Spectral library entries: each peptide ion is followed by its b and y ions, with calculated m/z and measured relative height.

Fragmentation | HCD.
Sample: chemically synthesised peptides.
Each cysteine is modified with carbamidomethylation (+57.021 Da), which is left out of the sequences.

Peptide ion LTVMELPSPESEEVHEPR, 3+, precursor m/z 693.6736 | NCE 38
175.119	29 <y1>;
215.139	42 <b2>;
272.172	100 <y2>;
401.214	20 <y3>;
445.248	3 <b4>;
448.217	3 <y7++>;
491.733	11 <y8++>;
538.273	44 <y4>;
556.254	10 <y9++>;
604.781	90 <y10++>;
637.342	27 <y5>;
648.297	24 <y11++>;
696.823	12 <y12++>;
766.384	35 <y6>;
895.427	19 <y7>;
982.459	54 <y8>;
983.465	19 <y17++>;
1111.501	25 <y9>;
1208.554	52 <y10>;
1295.586	22 <y11>;
1392.639	33 <y12>

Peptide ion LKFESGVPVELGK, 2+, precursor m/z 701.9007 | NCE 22
147.113	4 <y1>;
204.134	14 <y2>;
242.186	70 <b2>;
317.218	15 <y3>;
389.255	14 <b3>;
446.261	7 <y4>;
518.297	15 <b4>;
543.795	1 <b10++>;
581.311	4 <y11++>;
605.329	9 <b5>;
642.382	65 <y6>;
645.359	26 <y12++>;
662.351	5 <b6>;
741.451	7 <y7>;
761.419	47 <b7>;
798.472	25 <y8>;
885.504	37 <y9>;
957.540	6 <b9>;
1014.547	29 <y10>;
1086.583	12 <b10>;
1161.615	100 <y11>;
1199.667	10 <b11>

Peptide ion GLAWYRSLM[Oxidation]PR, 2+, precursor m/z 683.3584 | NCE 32
171.113	97 <b2>;
175.119	53 <y1>;
242.150	73 <b3>;
272.172	68 <y2>;
388.216	19 <y6++>;
428.229	19 <b4>;
619.323	64 <y5>;
747.394	37 <b6>;
834.426	19 <b7>;
947.510	33 <b8>;
1094.545	100 <b9>

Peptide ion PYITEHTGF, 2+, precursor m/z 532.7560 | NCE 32
166.086	19 <y1>;
223.108	15 <y2>;
261.123	100 <b2>;
324.155	8 <y3>;
371.182	24 <b6++>;
374.207	11 <b3>;
421.706	9 <b7++>;
450.217	6 <b8++>;
461.214	48 <y4>;
475.255	4 <b4>;
590.257	14 <y5>;
604.298	11 <b5>;
691.305	52 <y6>;
741.357	7 <b6>;
804.389	72 <y7>;
899.426	2 <b8>;
967.452	45 <y8>

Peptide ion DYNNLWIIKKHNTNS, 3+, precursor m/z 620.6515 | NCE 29
106.050	13 <y1>;
220.093	4 <y2>;
279.098	18 <b2>;
393.140	3 <b3>;
471.262	4 <y8++>;
527.804	3 <y9++>;
572.242	9 <y5>;
677.385	17 <y11++>;
700.337	8 <y6>;
734.407	30 <y12++>;
791.428	100 <y13++>;
828.432	12 <y7>;
872.960	3 <y14++>;
877.952	12 <b14++>;
941.516	10 <y8>;
1054.600	11 <y9>;
1240.680	3 <y10>

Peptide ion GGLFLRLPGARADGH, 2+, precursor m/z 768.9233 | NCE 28
156.077	35 <y1>;
213.098	4 <y2>;
228.134	12 <b3>;
375.203	4 <b4>;
569.846	5 <b11++>;
644.388	6 <b6>;
662.878	100 <b13++>;
691.389	8 <b14++>;
757.472	5 <b7>;
780.375	18 <y8>;
893.459	9 <y9>

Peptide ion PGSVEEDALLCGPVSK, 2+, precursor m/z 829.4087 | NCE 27
147.113	26 <y1>;
155.081	29 <b2>;
234.145	48 <y2>;
242.114	42 <b3>;
341.182	41 <b4>;
430.266	31 <y4>;
470.225	56 <b5>;
487.287	80 <y5>;
599.267	31 <b6>;
647.318	100 <y6>;
659.321	9 <y12++>;
714.294	54 <b7>;
760.402	95 <y7>;
785.331	25 <b8>;
873.486	52 <y8>;
898.415	45 <b9>;
944.523	52 <y9>;
1011.499	31 <b10>;
1059.550	65 <y10>;
1171.530	18 <b11>;
1188.593	69 <y11>;
1317.635	87 <y12>;
1416.704	22 <y13>;
1424.673	14 <b14>;
1503.736	19 <y14>;
1560.757	25 <y15>